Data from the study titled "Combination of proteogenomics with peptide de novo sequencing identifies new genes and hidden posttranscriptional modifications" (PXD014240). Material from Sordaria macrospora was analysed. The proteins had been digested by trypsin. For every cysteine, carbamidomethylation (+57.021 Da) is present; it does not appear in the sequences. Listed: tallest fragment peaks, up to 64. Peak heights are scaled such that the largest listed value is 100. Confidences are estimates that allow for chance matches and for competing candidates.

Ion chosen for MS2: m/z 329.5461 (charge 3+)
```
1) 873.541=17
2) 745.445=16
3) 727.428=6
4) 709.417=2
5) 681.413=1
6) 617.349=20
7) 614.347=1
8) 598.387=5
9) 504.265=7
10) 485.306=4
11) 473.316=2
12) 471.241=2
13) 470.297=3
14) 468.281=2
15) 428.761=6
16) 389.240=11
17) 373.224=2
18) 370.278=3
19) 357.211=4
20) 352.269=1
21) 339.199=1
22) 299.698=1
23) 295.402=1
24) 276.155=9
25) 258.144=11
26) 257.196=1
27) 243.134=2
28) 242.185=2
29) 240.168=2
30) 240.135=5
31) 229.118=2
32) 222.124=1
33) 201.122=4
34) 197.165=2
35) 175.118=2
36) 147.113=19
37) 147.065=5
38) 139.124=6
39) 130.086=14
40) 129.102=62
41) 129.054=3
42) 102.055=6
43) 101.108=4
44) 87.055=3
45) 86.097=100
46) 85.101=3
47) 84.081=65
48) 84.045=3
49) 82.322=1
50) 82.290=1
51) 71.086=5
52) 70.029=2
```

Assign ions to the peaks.
86.097 immonium L/I; 84.081 immonium K-NH3; 129.102 y1-H2O; 617.349 y5; 147.113 y1; 873.541 y7; 745.445 y6; 130.086 y1-NH3; 258.144 y2-H2O; 389.240 y3; 276.155 y2; 504.265 y4; 727.428 y6-H2O; 428.761 y7-NH3²⁺; 102.055 immonium E; 598.387 b5; 485.306 internal KKLD; 201.122 internal LD-CO; 101.108 immonium K; 357.211 internal KLD; 370.278 b3; 84.045 immonium E-H2O; 470.297 internal KLDI; 242.185 b2; 229.118 internal LD; 373.224 y6²⁺; 243.134 internal IE; 471.241 internal LDIE; 352.269 b3-H2O; 299.698 b5²⁺; 257.196 internal KK

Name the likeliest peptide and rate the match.
LKKLDIEK [99%]

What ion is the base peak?
m/z 86.097 = immonium L/I; the immonium ion of leucine or isoleucine.

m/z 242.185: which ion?
mz=242.185; ion=b2; description=the first 2 residues (LK), charge 1+